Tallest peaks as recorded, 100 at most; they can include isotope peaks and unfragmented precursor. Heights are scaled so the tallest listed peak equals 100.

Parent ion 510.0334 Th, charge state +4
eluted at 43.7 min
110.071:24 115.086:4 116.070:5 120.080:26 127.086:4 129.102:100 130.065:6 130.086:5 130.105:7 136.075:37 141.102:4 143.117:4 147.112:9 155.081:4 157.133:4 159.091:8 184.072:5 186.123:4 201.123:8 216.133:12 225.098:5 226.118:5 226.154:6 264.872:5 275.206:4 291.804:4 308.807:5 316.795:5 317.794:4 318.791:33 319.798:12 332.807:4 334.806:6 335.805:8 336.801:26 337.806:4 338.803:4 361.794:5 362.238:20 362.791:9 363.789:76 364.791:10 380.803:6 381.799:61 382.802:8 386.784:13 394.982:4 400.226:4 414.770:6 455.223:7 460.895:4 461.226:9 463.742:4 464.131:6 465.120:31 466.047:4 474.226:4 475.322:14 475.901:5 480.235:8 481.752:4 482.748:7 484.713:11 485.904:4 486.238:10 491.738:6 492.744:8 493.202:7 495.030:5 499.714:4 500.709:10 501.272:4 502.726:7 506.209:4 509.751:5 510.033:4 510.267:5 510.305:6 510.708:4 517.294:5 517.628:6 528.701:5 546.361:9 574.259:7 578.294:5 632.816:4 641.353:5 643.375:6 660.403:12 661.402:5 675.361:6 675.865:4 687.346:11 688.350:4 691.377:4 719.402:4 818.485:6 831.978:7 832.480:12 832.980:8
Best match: DGSKWIKQYTGINAISKK 99%
Modified residues: none
Elemental formula: C92H149N25O27
Explained intensity: 27%
Cleavages seen: 9 of 17
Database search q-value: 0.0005
Neutral mass: 2036.104 Da
Explained peaks:
* 129.102 = y1-H2O
* 130.086 = y1-NH3
* 130.105 = y1-H2O+i
* 136.075 = immonium Y
* 147.112 = y1
* 159.091 = immonium W
* 275.206 = y2
* 362.238 = y3
* 463.742 = b8-NH3^2
* 475.322 = y4
* 510.033 = precursor^4
* 546.361 = y5
* 574.259 = b5
* 632.816 = b11^2
* 643.375 = y6-NH3
* 660.403 = y6
* 661.402 = y6+i
* 687.346 = b6
* 688.350 = b6+i

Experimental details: The origin of the sample is Homo sapiens. Recorded for this sample: material: tumor tissue; clinical group: clear cell renal cell carcinoma; extract: HLA class II peptides (Tü39 and L243 immunoprecipitation). Measurement was carried out with no protease digestion. Acquisition: HCD on LTQ Orbitrap.